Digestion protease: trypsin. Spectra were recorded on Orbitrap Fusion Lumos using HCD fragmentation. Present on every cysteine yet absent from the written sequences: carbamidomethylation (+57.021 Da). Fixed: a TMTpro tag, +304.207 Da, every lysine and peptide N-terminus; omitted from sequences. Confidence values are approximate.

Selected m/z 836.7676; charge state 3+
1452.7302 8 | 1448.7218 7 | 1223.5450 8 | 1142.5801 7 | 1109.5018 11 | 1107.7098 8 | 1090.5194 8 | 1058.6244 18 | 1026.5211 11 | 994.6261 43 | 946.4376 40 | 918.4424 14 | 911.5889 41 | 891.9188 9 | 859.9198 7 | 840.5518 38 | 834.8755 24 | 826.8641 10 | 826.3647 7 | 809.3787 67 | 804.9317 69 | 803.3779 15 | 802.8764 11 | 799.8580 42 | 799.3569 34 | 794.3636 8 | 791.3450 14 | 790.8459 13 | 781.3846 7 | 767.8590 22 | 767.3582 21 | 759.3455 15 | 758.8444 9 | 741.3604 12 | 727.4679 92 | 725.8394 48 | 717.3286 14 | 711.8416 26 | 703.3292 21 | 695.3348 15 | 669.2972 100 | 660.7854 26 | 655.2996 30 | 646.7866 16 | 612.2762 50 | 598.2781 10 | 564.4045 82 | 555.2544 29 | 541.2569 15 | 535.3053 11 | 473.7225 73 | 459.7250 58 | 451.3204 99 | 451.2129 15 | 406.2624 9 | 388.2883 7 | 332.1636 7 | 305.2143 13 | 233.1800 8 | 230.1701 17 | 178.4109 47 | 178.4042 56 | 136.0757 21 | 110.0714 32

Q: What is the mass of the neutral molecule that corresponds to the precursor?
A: Subtract 1.00728 from the m/z and multiply the result by 3: 2507.281 Da.

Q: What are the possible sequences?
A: TECNHYNNIM[+15.9949]ALYLK (99%)

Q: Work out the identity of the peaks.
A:
b8^2: 669.2972
y1: 451.3204
y3: 727.4679
y2: 564.4045
b5^2: 473.7225
b4: 809.3787
b7^2: 612.2762
b9^2: 725.8394
y6-CH4SO: 994.6261
b10^2 iso1: 799.8580
y5: 911.5889
b5: 946.4376
y4: 840.5518
b10^2: 799.3569
imm(H): 110.0714
b6^2: 555.2544
b8-NH3^2: 660.7854
b11^2: 834.8755
imm(Y): 136.0757
y6: 1058.6244
b3: 695.3348
b10-NH3^2 iso1: 791.3450
a5: 918.4424
b9-NH3^2: 717.3286
cleaved tag: 305.2143
b10-NH3^2: 790.8459
b6: 1109.5018
b2: 535.3053
b11-NH3^2 iso1: 826.8641
b1: 406.2624
y7-CH4SO: 1107.7098
b7: 1223.5450
int IM[+15.9949]A: 332.1636
b11-NH3^2: 826.3647
a4: 781.3846